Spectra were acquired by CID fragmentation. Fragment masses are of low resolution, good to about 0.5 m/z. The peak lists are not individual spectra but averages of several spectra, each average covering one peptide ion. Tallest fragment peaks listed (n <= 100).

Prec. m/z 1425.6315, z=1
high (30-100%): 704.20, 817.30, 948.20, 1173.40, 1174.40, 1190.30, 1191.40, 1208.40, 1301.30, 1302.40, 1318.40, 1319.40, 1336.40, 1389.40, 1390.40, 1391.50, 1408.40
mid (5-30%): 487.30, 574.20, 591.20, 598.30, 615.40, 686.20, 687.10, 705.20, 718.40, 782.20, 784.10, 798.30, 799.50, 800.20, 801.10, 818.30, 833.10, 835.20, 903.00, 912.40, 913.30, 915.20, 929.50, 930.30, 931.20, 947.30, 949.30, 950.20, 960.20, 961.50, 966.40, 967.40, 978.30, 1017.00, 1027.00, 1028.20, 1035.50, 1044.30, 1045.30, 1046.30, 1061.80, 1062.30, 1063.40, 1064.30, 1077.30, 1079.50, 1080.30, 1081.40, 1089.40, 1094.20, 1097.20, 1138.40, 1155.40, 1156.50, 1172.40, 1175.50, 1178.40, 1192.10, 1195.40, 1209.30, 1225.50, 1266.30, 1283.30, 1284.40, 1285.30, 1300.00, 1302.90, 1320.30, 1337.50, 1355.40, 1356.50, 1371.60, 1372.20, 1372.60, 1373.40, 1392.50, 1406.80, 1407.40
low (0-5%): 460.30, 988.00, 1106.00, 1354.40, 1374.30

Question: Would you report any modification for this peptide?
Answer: None to report.

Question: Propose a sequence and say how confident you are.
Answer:
#1 ETTFNELMNQQA	99%

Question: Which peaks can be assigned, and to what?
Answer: 591.20 y5 | 704.20 y6 or b6-H2O | 817.30 b7-H2O | 818.30 b7-H2O isotope | 835.20 b7 | 947.30 y8 | 948.20 b8-H2O | 949.30 b8-H2O isotope | 966.40 b8 | 967.40 b8 isotope | 1062.30 b9-H2O | 1080.30 b9 | 1081.40 b9 isotope | 1190.30 b10-H2O | 1191.40 b10-H2O isotope | 1195.40 y10 | 1208.40 b10 | 1209.30 b10 isotope | 1318.40 b11-H2O | 1336.40 b11 | 1337.50 b11 isotope